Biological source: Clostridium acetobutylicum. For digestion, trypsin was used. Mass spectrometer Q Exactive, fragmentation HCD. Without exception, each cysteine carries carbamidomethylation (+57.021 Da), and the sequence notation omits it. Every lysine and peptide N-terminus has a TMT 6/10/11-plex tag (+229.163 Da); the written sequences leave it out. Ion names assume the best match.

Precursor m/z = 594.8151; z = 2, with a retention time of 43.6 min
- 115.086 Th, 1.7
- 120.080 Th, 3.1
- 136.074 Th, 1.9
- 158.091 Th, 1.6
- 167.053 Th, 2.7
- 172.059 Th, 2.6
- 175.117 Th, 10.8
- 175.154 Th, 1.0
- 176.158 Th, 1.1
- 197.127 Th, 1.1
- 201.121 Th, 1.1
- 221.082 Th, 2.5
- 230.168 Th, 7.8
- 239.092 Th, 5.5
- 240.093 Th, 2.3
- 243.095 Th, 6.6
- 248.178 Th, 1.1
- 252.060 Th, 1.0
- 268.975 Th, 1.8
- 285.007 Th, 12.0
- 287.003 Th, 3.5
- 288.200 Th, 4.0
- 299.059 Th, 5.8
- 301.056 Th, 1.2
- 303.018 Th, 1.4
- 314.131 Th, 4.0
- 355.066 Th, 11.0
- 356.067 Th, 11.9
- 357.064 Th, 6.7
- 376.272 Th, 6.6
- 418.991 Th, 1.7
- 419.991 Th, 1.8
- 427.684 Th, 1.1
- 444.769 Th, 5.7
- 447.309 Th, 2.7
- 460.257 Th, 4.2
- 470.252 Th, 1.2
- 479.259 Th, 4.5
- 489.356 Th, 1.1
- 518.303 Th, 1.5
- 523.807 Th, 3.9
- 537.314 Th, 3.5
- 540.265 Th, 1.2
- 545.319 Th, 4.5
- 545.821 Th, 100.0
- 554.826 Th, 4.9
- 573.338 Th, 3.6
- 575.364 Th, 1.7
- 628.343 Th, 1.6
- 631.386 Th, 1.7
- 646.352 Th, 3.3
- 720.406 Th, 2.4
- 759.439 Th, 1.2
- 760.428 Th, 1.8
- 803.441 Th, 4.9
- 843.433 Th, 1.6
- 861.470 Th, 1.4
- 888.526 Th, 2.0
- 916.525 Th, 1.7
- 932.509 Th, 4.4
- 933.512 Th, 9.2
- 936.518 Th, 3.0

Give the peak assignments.
y1 (175.117) | y2 (288.200) | b2 (460.257) | b3 (573.338) | b4 (720.406) | y1-17 (158.091) | y4-98 (518.303) | y5-98 (631.386) | y6-98 (760.428) | b5-98 (803.441) | b6-98 (916.525) | p-98(2+) (545.821) | immonium F (120.080) | tag ion (230.168)

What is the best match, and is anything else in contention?
1. TELFT(ph)LR - 99%

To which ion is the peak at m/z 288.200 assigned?
The m/z 288.200 peak is y2, meaning the last 2 residues (LR), charge 1+.